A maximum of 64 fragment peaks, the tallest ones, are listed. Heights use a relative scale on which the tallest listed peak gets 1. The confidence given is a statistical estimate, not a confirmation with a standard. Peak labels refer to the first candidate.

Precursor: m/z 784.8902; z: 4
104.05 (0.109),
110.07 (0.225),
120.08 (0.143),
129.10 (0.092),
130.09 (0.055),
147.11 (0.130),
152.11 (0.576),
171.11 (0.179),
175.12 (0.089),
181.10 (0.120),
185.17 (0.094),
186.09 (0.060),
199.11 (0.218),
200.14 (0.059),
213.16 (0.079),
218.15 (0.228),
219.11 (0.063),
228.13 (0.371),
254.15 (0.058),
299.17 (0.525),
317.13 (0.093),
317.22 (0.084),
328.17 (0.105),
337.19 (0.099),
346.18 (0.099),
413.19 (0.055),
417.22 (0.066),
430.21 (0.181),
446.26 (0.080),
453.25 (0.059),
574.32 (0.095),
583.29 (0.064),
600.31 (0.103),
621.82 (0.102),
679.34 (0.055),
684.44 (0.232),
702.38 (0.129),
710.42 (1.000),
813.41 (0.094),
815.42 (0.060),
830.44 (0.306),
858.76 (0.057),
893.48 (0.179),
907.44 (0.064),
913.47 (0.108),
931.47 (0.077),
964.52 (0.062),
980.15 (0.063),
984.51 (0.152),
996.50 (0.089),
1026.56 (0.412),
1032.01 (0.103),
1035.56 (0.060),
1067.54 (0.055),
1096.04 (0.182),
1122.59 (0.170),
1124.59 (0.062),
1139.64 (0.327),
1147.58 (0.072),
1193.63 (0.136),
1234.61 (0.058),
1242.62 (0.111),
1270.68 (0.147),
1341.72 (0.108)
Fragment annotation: y8 893.48, y9 964.52, y10 1035.56, y11 1122.59, y12 1193.63, y20²⁺ 996.50, y21²⁺ 1032.01, y22²⁺ 1067.54, y23²⁺ 1096.04, y25³⁺ 815.42, y27³⁺ 907.44, y29³⁺ 980.15, b2 199.11, b3 346.18, b4 417.22, b2-H2O 181.10, b3-H2O 328.17, a2 171.11, AGG internal 186.09, Imm-H 110.07, Imm-F 120.08
Best hit: PTFAFEGK[Crotonyl]GAAGGHTATHHASAAPARPQPVE - 40%

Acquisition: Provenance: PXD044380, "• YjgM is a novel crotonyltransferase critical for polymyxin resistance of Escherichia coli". Sample source (organism): Escherichia coli. The sample: material: whole-cell protein; genotype: wild type; extract: crotonyl-lysine peptide enrichment. Proteins were cut into peptides with trypsin. Instrument: Q Exactive (fragmentation by HCD).